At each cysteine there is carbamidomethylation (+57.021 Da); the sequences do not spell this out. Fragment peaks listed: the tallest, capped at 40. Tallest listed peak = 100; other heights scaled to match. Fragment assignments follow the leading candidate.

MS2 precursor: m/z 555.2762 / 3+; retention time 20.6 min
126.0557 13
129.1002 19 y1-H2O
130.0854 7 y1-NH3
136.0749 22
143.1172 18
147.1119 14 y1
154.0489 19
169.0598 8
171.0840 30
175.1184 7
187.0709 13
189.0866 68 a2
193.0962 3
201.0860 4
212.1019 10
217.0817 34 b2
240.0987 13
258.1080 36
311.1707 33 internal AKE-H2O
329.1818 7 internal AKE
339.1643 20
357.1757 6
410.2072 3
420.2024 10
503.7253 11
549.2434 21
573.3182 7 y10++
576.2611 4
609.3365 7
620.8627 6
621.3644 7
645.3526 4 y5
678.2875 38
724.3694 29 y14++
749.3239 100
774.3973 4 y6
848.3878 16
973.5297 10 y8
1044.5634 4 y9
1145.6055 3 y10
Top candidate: SEGSSATAAKEEQQLK
Probability: 0.90
Modifications: none; Chemical formula: C67H114N20O29; Monoisotopic mass: 1662.8061 Da; Explained intensity: 35%; Backbone bonds with an ion: 7 of 15; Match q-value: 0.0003; Source protein: Heat shock protein (MUK42_03347, A0A9E7H7G6); Protein positions: 68-83; Observed mass: 1662.807 Da; Order taken from the database: S1-E2, G3-A6, A9-K10, E12-L15

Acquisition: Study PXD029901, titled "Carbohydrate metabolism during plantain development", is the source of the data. The specimen is from Musa AAB Group. Experimental condition: material: fruit pulp; extract: phenol extraction, ammonium acetate precipitation, tryptic digest. Peptides were generated by digestion with trypsin. Instrument = Q Exactive.